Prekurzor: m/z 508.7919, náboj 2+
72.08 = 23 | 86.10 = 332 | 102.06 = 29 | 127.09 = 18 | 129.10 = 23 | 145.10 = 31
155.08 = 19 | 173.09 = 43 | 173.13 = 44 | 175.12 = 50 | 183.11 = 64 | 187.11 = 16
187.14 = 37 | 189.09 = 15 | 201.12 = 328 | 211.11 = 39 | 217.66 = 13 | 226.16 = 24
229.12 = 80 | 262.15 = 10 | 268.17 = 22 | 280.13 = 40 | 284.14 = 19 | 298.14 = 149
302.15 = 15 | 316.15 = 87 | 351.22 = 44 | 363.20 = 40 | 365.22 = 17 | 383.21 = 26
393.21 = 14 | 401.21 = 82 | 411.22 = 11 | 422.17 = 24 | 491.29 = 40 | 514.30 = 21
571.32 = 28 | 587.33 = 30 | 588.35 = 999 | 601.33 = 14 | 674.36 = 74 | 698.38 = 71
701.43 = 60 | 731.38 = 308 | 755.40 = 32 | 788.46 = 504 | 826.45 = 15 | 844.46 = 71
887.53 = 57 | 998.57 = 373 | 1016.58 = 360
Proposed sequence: EVSLPKTSR 99%
Calculated monoisotopic mass: 1015.5662 Da; Error: +3.0 ppm; Bonds covered: 8 of 8; Protein: Ectopic P granules protein 5 homolog (EPG5, Q9HCE0); Organism: Homo sapiens; Residues whose order the peaks leave open: none
Identified fragments: 175.12 [y1 +R] | 262.15 [y2 +S] | 363.20 [y3 +T] | 491.29 [y4 +K] | 588.35 [y5 +P] | 701.43 [y6 +L] | 351.22 [y6^2+] | 788.46 [y7 +S] | 887.53 [y8 +V] | 229.12 [b2 +EV] | 316.15 [b3 +S] | 571.32 [y5-17] | 211.11 [b2-18] | 298.14 [b3-18] | 411.22 [b4-18] | 102.06 [a1] | 201.12 [a2] | 1016.58 [precursor] | 187.11 [int VS] | 189.09 [int TS] | 226.16 [int PK] | 72.08 [imm V] | 86.10 [imm L/I]

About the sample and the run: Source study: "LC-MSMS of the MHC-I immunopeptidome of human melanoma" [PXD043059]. This sample is of Homo sapiens origin. Experimental condition: extract: MHC class I immunoprecipitated peptides. The analysis was done without digesting the sample with a protease. The mass spectrometer was orbitrap.